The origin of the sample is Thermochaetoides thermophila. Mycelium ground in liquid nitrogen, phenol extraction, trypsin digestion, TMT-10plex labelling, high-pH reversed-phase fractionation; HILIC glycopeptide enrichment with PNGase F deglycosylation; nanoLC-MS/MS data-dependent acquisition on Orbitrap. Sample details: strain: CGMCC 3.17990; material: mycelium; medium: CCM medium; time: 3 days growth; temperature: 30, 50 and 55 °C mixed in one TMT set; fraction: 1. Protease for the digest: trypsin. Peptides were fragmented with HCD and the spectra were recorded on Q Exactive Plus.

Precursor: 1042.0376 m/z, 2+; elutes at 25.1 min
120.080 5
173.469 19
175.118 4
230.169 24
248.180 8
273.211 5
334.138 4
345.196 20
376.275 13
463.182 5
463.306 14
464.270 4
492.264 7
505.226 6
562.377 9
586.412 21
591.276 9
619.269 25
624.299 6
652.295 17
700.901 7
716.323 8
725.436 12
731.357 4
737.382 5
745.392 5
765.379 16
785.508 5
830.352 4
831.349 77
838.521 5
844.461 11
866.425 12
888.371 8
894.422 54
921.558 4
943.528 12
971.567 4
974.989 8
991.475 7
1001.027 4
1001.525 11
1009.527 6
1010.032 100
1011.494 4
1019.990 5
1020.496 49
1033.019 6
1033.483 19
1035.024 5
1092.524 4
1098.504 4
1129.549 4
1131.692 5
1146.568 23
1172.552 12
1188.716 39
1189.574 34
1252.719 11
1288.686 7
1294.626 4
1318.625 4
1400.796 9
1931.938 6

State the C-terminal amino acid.
That is lysine (K).

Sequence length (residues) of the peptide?
14 amino acid residues.

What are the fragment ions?
mz,ion
230.169,tag ion
345.196,b(1)+
376.275,y(1)+
463.306,y(2)+
505.226,b(2)+
562.377,y(3)+
591.276,a(3)+
619.269,b(3)+
716.323,b(4)+
725.436,y(4)+
831.349,b(5)+
838.521,y(5)+
888.371,b(6)+
921.558,y(6)-CH4SO+
1010.032,precursor-CH4SO++
1033.019,precursor-H2O++
1098.504,b(8)+
1131.692,y(8)-CH4SO+
1188.716,y(9)-CH4SO+
1252.719,y(9)+
1294.626,b(10)-CH4SO+
1400.796,y(11)-CH4SO+

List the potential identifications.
{"[+229.1629]-DC[+57.0215]NPN[+0.9840]GPLM[+15.9949]LYVSK[+229.1629]": "high, 90%"}

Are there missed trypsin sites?
None present.

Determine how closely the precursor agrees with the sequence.
Referenced to the computed m/z of 1042.0338, the error is +3.6 ppm.

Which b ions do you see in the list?
b1, b2, b3, b4, b5, b6 and b8.